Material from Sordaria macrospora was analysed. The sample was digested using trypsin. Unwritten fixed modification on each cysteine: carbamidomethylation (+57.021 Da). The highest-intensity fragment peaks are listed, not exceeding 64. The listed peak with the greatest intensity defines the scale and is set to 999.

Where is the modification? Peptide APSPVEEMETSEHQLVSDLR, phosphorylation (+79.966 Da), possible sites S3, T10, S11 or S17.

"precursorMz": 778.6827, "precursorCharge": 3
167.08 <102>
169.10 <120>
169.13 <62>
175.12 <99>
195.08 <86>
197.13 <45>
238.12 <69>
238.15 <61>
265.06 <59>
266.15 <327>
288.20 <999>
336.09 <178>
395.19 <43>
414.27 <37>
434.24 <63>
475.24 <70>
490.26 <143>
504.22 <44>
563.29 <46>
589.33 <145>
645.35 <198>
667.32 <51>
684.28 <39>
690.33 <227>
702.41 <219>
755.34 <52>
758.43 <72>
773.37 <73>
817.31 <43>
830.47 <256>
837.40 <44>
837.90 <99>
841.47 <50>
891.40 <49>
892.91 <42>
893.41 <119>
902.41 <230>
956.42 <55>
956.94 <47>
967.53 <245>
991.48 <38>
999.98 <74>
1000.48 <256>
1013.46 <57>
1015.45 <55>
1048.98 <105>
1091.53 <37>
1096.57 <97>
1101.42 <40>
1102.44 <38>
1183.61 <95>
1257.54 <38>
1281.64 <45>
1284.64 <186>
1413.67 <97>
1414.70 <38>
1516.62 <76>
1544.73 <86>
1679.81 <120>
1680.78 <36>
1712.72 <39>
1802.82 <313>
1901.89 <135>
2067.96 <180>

The modification is placed on S3, which gives APS[+79.9663]PVEEMETSEHQLVSDLR. S3, not T10, is consistent with b3 at 336.09, y11 at 1284.64 and y15 at 1802.82. b3 at 336.09, y11 at 1284.64 and y15 at 1802.82: consistent with S3, not with S11. Ion evidence (y7 at 830.47, y8 at 967.53 and y15 at 1802.82) fits S3, not S17.

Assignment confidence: 99%
Peak identities:
169.10: b2
169.13: internal PV-CO
175.12: y1
197.13: internal PV
238.12: b3-H3PO4
265.06: internal PS[+79.9663]
288.20: y2
336.09: b3
434.24: b5-H3PO4
490.26: y4
589.33: y5
702.41: y6
830.47: y7
837.40: y14++
892.91: y15-H2O++
967.53: y8
999.98: y17++
1096.57: y9
1183.61: y10
1284.64: y11
1544.73: y13
1802.82: y15
1901.89: y16
2067.96: y18-H3PO4